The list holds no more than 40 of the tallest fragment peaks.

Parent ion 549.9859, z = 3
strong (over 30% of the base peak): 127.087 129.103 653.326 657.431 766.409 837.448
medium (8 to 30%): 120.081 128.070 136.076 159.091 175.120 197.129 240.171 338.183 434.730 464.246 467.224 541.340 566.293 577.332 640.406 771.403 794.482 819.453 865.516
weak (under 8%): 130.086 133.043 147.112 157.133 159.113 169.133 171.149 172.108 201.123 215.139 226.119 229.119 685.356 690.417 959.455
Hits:
1. KIIDAVK(carb)ALSVEYR (prob. 90%)
PTMs: carbamylation on K7
Explained intensity: 55%
Bonds covered: 9 of 13
Observed mass: 1646.936 Da
Peak identities:
175.120: y1
338.183: y2
467.224: y3
566.293: y4
653.326: y5
766.409: y6
837.448: y7
541.340: b5
640.406: b6
169.133: b3-H2O++
794.482: b7-NH3
865.516: b8-NH3
201.123: LS internal
229.119: ID internal
136.076: immonium Y

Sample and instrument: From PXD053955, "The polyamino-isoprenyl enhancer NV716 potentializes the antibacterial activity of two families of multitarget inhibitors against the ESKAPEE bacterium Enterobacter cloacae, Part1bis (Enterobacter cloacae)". The biological material was derived from Enterobacter cloacae. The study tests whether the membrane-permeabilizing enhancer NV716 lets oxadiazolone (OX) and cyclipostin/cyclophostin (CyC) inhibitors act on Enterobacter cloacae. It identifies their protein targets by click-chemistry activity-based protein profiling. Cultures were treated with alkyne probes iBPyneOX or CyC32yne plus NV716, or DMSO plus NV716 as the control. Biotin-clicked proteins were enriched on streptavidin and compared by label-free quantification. Recorded for this sample: strain: ATCC 23355; material: cell lysate; extract: streptavidin enrichment of click-labelled proteins. Protease used: trypsin. Tandem mass spectra were obtained on Q Exactive Plus. Fragment peaks have been charge-reduced to 1+ wherever their charge could be determined.